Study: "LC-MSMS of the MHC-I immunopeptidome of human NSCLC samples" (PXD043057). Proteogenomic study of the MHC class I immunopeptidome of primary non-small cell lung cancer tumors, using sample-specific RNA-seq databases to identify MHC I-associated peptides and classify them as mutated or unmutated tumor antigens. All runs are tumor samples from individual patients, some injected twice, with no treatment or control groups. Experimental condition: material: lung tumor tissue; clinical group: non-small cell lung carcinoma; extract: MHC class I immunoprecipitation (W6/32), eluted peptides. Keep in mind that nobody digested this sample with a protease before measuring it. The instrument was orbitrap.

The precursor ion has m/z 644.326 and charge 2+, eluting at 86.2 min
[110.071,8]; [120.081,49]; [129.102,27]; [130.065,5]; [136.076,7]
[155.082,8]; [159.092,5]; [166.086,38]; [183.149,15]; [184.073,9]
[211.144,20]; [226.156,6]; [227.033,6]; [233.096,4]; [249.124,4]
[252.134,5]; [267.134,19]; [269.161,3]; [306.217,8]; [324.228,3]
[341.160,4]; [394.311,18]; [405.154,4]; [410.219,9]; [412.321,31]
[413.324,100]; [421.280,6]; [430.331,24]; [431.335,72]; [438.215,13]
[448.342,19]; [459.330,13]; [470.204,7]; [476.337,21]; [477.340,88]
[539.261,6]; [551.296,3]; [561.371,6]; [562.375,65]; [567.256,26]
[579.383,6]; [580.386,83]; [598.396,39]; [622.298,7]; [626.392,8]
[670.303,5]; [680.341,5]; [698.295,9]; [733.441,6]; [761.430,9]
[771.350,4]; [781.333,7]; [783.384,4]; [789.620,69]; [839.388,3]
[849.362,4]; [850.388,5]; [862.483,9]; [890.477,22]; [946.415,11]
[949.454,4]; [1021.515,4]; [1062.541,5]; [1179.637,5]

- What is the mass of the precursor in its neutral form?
  Applying (m/z − 1.00728) × 2 yields 1286.637 Da.

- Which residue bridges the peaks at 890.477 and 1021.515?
  A residue mass of 131.040, that of methionine (M), matches the observed gap of 131.038.

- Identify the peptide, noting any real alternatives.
  LPLPPGWEMTF
Confidence: 99%

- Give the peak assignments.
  {"imm(F)": 120.08, "imm(W)": 159.09, "y1": 166.09, "a2": 183.15, "b2": 211.14, "y2-H2O": 249.12, "y2": 267.13, "b3-H2O": 306.22, "b3": 324.23, "b4": 421.28, "a7": 733.44, "b7": 761.43, "y7-H2O": 849.36, "a8": 862.48, "b8": 890.48, "y8-H2O": 946.42, "b9": 1021.52}

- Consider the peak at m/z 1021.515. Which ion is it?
  What appears at m/z 1021.515 is b9, namely the first 9 residues (LPLPPGWEM), charge 1+.

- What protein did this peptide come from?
  WW domain-containing transcription regulator protein 1 (WWTR1, Q9GZV5), residues 124 to 134.

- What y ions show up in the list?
  y1 and y2.

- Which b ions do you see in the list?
  b2, b3, b4, b7, b8 and b9.